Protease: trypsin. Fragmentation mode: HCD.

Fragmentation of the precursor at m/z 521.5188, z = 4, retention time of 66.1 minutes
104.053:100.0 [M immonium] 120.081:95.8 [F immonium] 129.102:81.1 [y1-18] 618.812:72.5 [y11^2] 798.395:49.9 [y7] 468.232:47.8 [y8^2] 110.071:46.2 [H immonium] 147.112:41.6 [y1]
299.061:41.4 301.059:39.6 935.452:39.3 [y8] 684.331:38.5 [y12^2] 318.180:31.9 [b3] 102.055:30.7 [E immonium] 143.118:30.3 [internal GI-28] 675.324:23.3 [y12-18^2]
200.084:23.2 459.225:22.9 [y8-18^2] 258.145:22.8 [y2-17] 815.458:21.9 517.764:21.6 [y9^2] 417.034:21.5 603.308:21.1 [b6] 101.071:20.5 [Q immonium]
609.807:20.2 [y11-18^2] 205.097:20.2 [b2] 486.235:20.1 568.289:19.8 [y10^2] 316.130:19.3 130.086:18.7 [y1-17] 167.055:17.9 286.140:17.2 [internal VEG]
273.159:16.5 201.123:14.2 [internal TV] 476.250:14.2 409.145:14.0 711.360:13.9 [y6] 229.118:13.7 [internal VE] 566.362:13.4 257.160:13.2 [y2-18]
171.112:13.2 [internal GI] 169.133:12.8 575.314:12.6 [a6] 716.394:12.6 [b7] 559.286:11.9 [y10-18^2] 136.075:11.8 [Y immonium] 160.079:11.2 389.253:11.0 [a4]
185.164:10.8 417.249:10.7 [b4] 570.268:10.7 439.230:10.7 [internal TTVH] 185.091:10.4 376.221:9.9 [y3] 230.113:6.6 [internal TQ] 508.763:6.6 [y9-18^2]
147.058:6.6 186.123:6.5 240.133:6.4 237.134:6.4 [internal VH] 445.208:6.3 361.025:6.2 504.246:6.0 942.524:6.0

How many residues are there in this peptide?
19 residues long.

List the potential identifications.
FGIVEGLMTTVHSYTATQK
ID confidence: high
Alternative assignments: none found

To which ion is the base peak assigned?
m/z: 104.053 | Ion: M immonium | Description: the immonium ion of methionine

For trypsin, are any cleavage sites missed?
There are none.